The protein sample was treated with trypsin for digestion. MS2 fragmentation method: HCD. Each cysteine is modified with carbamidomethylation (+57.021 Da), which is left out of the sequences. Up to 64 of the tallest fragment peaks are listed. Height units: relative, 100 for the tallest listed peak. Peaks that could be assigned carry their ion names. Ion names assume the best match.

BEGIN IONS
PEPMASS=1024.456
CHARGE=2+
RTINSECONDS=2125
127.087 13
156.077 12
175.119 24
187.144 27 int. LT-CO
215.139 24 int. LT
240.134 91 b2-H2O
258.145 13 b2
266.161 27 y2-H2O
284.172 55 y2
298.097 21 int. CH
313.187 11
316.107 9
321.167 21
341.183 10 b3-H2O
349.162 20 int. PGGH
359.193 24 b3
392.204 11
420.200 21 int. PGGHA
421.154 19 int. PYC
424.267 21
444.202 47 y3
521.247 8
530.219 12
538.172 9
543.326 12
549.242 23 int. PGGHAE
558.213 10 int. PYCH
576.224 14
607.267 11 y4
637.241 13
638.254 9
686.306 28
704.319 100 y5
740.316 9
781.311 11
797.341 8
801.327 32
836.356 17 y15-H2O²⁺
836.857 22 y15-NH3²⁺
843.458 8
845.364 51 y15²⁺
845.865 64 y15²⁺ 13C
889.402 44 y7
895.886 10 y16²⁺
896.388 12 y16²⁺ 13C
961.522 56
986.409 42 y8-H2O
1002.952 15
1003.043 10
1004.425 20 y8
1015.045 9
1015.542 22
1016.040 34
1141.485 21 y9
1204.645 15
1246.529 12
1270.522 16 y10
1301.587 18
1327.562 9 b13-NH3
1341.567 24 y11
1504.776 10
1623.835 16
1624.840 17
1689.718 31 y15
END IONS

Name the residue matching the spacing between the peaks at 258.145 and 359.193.
The gap comes to 101.048. The residue that fits is threonine (T), residue mass 101.048.

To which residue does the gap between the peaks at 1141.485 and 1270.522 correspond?
Measured gap 129.037 versus residue mass 129.043: a match to glutamate (E).

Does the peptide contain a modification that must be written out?
Yes, list carbamylation on the N-terminus.

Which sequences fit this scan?
(+43.01)-TLTPGGHAEHDGQPYCHK [very strong]

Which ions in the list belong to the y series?
y2, y3, y4, y5, y7, y8, y9, y10, y11, y15 and y16.